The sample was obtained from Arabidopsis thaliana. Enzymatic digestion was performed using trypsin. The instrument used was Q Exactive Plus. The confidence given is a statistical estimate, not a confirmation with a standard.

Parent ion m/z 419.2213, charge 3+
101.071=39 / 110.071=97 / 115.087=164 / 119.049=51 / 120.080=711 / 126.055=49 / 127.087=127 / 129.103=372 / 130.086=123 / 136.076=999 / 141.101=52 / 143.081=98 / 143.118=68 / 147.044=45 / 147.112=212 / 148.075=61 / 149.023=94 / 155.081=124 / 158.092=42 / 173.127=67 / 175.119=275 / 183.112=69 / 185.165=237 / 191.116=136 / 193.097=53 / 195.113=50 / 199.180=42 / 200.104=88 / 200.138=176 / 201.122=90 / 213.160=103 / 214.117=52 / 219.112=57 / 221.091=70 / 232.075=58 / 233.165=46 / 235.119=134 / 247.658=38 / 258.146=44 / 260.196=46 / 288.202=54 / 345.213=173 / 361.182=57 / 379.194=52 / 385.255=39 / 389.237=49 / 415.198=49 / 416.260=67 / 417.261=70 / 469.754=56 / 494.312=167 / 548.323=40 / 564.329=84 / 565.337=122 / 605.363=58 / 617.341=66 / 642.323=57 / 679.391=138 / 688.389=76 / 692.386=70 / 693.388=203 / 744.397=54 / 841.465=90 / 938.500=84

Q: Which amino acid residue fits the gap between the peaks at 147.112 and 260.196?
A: With a residue mass of 113.084, leucine or isoleucine (L/I) matches the gap of 113.084.

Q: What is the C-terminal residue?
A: The residue is lysine (K).

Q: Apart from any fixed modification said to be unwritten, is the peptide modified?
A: No modification to report.

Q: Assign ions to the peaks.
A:
| m/z | ion |
|---|---|
| 110.07 | Imm-H |
| 129.10 | y1-H2O |
| 130.09 | y1-NH3 |
| 136.08 | Imm-Y |
| 147.11 | y1 |
| 193.10 | a2 |
| 221.09 | b2 |
| 247.66 | y4 2+ |
| 260.20 | y2 |
| 379.19 | internal PPPS |
| 415.20 | b4 |
| 469.75 | y8 2+ |
| 494.31 | y4 |
| 744.40 | y6 |
| 841.47 | y7 |
| 938.50 | y8 |

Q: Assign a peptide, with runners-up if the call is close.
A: {"YGPPPSYPHLK": "confident, 99%"}

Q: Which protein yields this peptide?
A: Spliceosome associated protein-like (F17L22.120, Q9SVT1), residues 413 to 423 (other genes whose proteins hold it: 3).

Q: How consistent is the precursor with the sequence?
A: Calculation gives m/z 419.2205, hence an error of +1.9 ppm.

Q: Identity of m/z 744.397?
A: You are looking at y6 at m/z 744.397, which corresponds to the last 6 residues (SYPHLK), charge 1+.